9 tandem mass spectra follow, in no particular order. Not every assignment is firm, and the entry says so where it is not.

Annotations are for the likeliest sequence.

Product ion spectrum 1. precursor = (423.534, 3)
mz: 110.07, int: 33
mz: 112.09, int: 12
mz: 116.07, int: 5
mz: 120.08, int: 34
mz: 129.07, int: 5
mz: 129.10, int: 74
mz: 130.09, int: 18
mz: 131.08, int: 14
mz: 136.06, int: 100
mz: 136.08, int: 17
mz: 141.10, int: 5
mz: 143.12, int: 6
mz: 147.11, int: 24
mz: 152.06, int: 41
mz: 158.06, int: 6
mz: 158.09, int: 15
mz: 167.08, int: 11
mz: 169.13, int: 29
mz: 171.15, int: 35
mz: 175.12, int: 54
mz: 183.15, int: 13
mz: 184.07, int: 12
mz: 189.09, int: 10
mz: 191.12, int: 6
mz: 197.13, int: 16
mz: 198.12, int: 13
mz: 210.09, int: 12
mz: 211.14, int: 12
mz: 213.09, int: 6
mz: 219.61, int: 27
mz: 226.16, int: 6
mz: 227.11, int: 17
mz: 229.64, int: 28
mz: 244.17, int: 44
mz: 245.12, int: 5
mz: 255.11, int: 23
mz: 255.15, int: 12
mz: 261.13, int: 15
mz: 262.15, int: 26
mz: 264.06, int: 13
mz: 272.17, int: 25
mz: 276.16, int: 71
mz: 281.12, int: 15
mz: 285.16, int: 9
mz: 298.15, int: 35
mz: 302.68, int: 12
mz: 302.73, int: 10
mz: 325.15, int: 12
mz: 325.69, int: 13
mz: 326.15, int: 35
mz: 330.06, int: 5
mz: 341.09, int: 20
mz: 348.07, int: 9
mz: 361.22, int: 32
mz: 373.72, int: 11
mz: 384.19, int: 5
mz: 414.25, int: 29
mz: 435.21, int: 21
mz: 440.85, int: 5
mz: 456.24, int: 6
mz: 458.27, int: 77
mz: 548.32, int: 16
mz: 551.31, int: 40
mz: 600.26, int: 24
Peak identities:
| m/z | ion |
|---|---|
| 458.27 | y4 |
| 175.12 | y1 |
| 361.22 | y3 |
| 229.64 | y4^2+ |
| 262.15 | y2 |
| 158.09 | y1-NH3 |
| 112.09 | R-NH3 immonium |
| 189.09 | a2 |
| 245.12 | y2-NH3 |
Assignment: SES(ph)KGELPVSR
Estimated confidence: 55%
Other possibilities: S(ph)ESKGELPVSR, 40%
The doubt is over which residue is modified.
Observed mass: 1267.580 Da

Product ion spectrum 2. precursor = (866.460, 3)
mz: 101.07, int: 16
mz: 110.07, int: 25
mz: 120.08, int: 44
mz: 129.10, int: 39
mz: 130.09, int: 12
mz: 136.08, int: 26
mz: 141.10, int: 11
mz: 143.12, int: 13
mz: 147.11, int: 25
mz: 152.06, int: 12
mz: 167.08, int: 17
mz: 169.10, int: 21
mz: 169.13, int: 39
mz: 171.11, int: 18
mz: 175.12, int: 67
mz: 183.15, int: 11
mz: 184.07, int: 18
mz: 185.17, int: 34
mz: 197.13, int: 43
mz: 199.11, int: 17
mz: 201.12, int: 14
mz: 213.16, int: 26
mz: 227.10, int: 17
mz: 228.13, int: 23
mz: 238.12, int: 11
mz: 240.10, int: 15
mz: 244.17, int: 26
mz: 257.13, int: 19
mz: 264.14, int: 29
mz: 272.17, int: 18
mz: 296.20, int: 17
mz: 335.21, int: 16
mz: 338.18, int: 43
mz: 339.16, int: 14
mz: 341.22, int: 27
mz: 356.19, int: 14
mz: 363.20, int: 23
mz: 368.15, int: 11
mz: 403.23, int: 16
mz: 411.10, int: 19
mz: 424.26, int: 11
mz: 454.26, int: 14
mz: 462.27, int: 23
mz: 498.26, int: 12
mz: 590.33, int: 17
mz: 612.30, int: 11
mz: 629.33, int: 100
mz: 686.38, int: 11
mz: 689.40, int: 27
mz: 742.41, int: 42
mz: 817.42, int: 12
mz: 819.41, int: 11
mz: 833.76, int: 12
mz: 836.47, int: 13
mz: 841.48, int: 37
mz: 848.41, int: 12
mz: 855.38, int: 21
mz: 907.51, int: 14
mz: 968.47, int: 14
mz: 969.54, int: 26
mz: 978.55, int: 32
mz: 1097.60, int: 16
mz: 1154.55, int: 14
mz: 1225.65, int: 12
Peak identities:
| m/z | ion |
|---|---|
| 629.33 | y5 |
| 175.12 | y1 |
| 120.08 | F immonium |
| 742.41 | y6 |
| 841.48 | y7 |
| 978.55 | b11-H3PO4 |
| 264.14 | b3-H3PO4 |
| 689.40 | b8-H3PO4 |
| 341.22 | int. QVI |
| 969.54 | y8 |
| 363.20 | b4-H3PO4 |
| 228.13 | int. VGA |
| 462.27 | b5-H3PO4 |
| 590.33 | b7-H3PO4 |
| 296.20 | int. PVV |
| 167.08 | b2-H3PO4 |
| 101.07 | Q immonium |
| 1097.60 | y9 |
| 403.23 | y3 |
| 907.51 | b10-H3PO4 |
| 356.19 | int. VQQ |
| 836.47 | b9-H3PO4 |
| 1225.65 | y10 |
| 612.30 | y5-NH3 |
| 424.26 | int. PVVQ |
Assignment: S(ph)PPVVGAVFAAPVVQQQVIPEVER with an M+1 precursor
Estimated confidence: 99%
Bonds covered: 8 of 23 | Observed mass: 2596.358 Da (M+1 peak) | Order taken from the database: S1-V14, P20-E21, V22-E23

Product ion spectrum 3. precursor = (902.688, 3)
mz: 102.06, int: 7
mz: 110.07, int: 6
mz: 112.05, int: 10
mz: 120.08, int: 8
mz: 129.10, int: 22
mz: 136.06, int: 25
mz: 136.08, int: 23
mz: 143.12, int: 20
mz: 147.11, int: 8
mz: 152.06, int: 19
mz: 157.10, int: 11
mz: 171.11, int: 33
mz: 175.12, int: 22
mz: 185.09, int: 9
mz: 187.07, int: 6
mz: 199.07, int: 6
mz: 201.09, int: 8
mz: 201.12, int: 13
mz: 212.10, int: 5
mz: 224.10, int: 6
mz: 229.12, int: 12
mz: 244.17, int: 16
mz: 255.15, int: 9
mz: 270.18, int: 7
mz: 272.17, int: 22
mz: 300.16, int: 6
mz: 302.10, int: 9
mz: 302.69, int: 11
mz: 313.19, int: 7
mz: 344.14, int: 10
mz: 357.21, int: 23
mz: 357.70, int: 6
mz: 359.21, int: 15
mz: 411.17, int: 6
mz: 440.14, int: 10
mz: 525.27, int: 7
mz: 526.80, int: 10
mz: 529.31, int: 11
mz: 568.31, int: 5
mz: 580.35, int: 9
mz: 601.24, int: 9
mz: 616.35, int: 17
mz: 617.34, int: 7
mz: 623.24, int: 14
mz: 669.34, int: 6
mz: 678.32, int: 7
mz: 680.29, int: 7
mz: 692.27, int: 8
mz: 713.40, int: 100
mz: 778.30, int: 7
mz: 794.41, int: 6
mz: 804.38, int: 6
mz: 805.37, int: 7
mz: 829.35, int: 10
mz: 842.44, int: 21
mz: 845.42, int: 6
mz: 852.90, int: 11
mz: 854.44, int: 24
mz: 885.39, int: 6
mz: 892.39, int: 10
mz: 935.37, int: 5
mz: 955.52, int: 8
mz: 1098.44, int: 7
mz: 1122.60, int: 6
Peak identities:
| m/z | ion |
|---|---|
| 713.40 | y7 |
| 136.08 | Y immonium |
| 357.21 | y7^2+ |
| 175.12 | y1 |
| 272.17 | y2 |
| 842.44 | y8 |
| 616.35 | y6 |
| 359.21 | y3 |
| 529.31 | y5 |
| 852.90 | y16-H3PO4^2+ |
| 255.15 | b3-H2O |
| 955.52 | y9 |
| 102.06 | E immonium |
| 678.32 | y13-H3PO4^2+ |
| 680.29 | b6 |
| 1098.44 | b10-H3PO4 |
| 300.16 | y6-NH3^2+ |
| 357.70 | y7^2+ isotope |
| 935.37 | b9-H3PO4 |
Assignment: KGSEYDGS(ph)EYGS(ph)ESDLEPSGLSPR
Estimated confidence: 40%
Other possibilities: KGSEYDGS(ph)EYGSES(ph)DLEPSGLSPR, 35%; KGSEYDGSEYGS(ph)ES(ph)DLEPSGLSPR, 10%
The doubt is over which residue is modified.
Observed mass: 2705.042 Da

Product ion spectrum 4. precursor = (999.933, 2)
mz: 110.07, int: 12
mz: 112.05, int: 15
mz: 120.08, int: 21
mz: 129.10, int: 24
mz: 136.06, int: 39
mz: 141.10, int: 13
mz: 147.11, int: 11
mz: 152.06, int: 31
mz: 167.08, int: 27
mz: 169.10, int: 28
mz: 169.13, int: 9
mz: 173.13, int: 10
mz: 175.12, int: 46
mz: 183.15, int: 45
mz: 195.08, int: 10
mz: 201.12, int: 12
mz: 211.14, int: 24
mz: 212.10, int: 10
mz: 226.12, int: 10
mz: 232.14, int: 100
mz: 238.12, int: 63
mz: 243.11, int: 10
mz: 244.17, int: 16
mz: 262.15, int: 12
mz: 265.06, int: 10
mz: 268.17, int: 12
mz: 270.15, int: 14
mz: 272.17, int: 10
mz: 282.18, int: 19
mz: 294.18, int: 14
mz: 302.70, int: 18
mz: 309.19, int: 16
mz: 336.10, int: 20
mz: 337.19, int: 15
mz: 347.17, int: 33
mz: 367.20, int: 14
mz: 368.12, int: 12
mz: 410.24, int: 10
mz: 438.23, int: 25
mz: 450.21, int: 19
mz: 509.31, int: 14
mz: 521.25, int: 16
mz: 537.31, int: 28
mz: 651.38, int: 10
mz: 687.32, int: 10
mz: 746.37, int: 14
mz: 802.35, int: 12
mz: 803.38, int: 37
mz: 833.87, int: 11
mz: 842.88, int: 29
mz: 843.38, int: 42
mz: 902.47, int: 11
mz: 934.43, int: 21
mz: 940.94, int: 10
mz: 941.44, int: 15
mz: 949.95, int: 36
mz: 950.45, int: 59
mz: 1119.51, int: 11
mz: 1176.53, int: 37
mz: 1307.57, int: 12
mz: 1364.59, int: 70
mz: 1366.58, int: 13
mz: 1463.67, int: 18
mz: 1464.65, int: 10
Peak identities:
| m/z | ion |
|---|---|
| 1364.59 | y14 |
| 175.12 | y1 |
| 1176.53 | y12 |
| 803.38 | y8 |
| 537.31 | b6-H3PO4 |
| 438.23 | b5-H3PO4 |
| 934.43 | y9 |
| 336.10 | int. S(ph)PA |
| 450.21 | y4 |
| 1463.67 | y15 |
| 521.25 | y5 |
| 746.37 | y7 |
| 367.20 | b4-H3PO4 |
| 270.15 | b3-H3PO4 |
| 268.17 | int. PAV |
| 262.15 | y2 |
| 201.12 | b2 |
| 368.12 | b3 |
| 1307.57 | y13 |
| 1119.51 | y11 |
| 173.13 | a2 |
| 1464.65 | y15 isotope |
| 243.11 | int. GGQ |
Assignment: SIS(ph)PAVGMGGQMGPQAGMSR
Estimated confidence: 95%
Bonds covered: 14 of 19 | Observed mass: 1997.851 Da | Order taken from the database: S1-I2, P4-A5, G10-Q11, P14-Q15, G17-M18

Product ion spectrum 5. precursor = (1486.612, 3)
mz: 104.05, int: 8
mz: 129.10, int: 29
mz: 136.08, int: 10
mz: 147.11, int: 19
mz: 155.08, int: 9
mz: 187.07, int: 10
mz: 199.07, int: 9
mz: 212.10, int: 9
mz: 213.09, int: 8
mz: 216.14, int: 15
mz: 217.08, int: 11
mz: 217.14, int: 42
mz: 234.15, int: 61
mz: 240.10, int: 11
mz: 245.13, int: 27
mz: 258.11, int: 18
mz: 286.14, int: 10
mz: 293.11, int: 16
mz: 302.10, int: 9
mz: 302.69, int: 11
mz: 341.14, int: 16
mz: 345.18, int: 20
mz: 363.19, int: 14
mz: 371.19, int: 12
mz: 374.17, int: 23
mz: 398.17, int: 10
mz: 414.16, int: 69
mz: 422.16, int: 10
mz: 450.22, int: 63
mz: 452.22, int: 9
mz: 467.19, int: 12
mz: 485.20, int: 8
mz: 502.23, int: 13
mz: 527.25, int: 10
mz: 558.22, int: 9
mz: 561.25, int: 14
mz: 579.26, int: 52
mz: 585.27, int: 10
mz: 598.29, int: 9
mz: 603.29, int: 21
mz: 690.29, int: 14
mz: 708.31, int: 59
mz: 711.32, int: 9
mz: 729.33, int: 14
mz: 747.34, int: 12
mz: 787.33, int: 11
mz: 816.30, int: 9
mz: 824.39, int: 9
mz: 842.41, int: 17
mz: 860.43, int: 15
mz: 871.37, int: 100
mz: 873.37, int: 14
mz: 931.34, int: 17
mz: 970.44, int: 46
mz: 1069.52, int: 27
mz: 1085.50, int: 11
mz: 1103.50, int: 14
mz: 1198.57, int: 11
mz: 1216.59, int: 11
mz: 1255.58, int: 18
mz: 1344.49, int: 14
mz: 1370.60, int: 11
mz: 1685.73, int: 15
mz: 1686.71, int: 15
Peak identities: nothing assigned
Assignment: not identified
Observed mass: 4456.814 Da

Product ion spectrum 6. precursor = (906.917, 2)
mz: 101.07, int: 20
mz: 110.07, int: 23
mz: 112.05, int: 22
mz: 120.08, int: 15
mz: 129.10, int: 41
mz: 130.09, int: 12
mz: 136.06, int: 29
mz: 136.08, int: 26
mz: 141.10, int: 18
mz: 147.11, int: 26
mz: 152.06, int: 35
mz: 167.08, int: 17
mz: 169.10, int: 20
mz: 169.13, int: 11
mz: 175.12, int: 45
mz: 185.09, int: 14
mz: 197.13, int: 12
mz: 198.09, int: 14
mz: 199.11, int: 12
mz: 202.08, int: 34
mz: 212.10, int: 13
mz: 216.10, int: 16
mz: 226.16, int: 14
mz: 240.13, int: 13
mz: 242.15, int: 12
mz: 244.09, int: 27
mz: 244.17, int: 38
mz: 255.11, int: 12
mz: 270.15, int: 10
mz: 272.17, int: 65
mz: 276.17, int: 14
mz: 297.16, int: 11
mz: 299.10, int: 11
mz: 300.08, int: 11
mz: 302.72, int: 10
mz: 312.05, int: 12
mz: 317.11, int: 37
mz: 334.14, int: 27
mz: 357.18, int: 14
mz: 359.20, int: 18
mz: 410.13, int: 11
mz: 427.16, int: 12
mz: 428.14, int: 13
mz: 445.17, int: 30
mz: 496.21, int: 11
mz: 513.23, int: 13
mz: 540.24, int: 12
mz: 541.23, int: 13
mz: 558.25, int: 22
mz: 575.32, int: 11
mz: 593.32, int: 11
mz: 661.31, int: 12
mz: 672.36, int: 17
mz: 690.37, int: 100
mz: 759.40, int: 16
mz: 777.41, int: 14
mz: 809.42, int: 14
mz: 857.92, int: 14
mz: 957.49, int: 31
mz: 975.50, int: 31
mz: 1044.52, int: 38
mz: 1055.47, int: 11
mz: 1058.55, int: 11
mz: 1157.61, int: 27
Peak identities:
| m/z | ion |
|---|---|
| 690.37 | y6 |
| 272.17 | y2 |
| 175.12 | y1 |
| 1044.52 | y10-H3PO4 |
| 317.11 | b3 |
| 202.08 | b2 |
| 957.49 | y9-H3PO4 |
| 445.17 | b4 |
| 244.09 | int. DQ |
| 1157.61 | y11-H3PO4 |
| 110.07 | H immonium |
| 558.25 | b5 |
| 101.07 | Q immonium |
| 359.20 | y3 |
| 167.08 | int. SP-H2O |
| 672.36 | y6-H2O |
| 216.10 | int. DQ-CO |
| 857.92 | parent-H3PO4^2+ |
| 357.18 | int. DQL |
| 185.09 | int. SP |
| 541.23 | b5-NH3 |
| 428.14 | b4-NH3 |
| 540.24 | b5-H2O |
| 199.11 | int. PT |
| 427.16 | b4-H2O |
| 242.15 | int. QL |
| 300.08 | b3-NH3 |
| 1055.47 | y9 |
| 299.10 | b3-H2O |
| 593.32 | y5 |
Assignment: SNDQLLSPTS(ph)PPHSPR
Estimated confidence: 55%
Other possibilities: SNDQLLS(ph)PTSPPHSPR, 30%; SNDQLLSPT(ph)SPPHSPR, 15%
The doubt is over which residue is modified.
Observed mass: 1811.819 Da

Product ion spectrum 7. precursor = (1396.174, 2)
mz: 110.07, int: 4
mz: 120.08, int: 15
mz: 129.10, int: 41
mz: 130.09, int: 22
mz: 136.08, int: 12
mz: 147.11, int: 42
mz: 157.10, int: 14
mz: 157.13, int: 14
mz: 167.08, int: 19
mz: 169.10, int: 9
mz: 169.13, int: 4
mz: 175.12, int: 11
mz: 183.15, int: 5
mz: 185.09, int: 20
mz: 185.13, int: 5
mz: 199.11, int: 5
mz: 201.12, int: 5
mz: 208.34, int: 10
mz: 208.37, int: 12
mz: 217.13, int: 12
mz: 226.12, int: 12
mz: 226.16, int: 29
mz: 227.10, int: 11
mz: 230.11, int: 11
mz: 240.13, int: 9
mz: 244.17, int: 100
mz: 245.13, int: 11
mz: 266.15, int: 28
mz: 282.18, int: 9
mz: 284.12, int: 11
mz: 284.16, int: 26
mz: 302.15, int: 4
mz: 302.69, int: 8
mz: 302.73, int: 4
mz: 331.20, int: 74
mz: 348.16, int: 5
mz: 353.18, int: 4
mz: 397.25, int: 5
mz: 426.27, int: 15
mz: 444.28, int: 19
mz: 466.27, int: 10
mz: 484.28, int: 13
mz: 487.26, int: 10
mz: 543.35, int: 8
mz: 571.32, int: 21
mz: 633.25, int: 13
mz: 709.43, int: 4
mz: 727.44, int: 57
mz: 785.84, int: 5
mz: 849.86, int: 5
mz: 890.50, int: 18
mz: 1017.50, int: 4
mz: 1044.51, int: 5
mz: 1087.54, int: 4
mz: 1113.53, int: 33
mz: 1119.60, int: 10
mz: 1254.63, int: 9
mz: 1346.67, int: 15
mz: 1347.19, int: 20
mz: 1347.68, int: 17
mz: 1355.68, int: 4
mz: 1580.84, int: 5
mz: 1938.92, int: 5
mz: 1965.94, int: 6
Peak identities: nothing assigned
Assignment: no reliable match
Observed mass: 2790.333 Da

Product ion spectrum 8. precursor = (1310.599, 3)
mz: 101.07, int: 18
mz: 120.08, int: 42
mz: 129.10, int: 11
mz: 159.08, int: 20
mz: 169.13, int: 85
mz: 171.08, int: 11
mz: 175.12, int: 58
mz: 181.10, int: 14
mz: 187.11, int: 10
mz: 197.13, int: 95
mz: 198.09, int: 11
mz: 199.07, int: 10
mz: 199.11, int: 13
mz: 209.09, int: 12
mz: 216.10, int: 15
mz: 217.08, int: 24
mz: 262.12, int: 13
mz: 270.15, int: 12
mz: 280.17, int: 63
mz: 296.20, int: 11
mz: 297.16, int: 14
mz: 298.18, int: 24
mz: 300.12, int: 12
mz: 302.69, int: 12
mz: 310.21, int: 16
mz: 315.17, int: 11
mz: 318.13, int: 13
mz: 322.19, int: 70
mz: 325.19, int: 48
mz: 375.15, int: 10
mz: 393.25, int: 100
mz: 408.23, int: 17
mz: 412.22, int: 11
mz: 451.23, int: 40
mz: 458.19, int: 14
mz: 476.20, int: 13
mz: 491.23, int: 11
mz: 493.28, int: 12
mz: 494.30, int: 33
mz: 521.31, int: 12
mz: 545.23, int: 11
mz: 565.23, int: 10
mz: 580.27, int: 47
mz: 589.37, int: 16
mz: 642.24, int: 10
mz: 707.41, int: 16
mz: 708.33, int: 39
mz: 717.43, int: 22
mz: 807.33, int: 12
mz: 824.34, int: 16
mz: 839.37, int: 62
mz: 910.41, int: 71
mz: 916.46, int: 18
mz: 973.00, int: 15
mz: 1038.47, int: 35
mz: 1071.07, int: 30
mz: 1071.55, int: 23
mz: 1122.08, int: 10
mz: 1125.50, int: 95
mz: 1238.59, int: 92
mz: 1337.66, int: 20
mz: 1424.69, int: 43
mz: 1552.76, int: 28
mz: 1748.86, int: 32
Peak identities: nothing assigned
Assignment: no peptide assigned
Observed mass: 3928.775 Da

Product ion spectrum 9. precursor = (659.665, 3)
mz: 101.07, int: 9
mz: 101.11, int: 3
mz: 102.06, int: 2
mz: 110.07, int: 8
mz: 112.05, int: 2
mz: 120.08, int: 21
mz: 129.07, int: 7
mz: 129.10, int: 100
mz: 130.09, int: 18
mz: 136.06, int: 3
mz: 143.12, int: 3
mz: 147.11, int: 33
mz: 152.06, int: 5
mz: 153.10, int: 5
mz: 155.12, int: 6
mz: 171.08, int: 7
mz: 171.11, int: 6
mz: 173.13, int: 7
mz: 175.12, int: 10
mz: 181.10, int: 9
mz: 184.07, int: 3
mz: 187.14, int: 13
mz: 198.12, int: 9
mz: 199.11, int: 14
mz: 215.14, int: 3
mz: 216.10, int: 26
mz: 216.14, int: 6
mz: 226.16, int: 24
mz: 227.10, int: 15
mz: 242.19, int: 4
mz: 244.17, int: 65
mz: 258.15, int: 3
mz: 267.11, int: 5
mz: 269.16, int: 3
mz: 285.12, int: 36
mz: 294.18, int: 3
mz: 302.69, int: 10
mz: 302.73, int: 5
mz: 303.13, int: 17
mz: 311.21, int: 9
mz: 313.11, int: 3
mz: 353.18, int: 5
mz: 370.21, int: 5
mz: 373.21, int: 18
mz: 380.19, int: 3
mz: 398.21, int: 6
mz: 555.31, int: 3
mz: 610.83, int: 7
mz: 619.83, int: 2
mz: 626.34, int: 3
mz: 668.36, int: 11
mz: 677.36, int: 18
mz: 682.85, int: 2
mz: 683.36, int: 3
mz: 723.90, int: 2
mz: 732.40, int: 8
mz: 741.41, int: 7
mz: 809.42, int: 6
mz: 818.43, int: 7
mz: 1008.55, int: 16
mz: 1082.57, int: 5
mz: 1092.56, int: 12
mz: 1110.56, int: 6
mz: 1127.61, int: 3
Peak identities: nothing assigned
Assignment: no peptide assigned
Observed mass: 1975.973 Da

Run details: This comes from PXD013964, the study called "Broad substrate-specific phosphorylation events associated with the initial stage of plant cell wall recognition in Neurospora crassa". Taxonomy: Neurospora crassa. Mass spectrometer used: Q Exactive.